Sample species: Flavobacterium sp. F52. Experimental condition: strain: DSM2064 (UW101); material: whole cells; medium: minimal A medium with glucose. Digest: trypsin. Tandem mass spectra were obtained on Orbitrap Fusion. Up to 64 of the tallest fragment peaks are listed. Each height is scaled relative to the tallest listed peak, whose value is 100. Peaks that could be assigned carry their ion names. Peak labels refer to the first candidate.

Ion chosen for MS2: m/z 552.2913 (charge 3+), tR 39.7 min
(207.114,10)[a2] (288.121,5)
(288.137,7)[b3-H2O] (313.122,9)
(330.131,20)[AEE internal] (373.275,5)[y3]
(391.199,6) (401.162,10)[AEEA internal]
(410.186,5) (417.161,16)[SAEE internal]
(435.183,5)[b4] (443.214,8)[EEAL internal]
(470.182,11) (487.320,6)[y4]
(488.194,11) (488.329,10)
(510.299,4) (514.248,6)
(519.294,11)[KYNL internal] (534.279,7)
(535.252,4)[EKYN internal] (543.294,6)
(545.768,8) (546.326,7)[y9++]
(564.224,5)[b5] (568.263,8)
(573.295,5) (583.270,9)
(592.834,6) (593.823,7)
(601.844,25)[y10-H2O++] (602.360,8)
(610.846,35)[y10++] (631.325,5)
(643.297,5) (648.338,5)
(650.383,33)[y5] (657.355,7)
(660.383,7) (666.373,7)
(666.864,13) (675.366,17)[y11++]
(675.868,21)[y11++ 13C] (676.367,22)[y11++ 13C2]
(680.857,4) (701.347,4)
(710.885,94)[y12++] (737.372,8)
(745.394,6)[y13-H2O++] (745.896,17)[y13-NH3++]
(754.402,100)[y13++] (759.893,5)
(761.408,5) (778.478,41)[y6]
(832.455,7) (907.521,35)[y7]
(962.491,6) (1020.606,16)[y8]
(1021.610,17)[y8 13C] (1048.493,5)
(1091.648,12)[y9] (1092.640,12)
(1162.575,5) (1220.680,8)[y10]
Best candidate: FSAEEALEKYNLLK (very strong)
Modified residues: none | Molecular formula: C76H119N17O24 | Monoisotopic mass: 1653.8614 Da | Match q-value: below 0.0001 | Neutral mass: 1653.852 Da | Residues the ladder does not order: L12-K14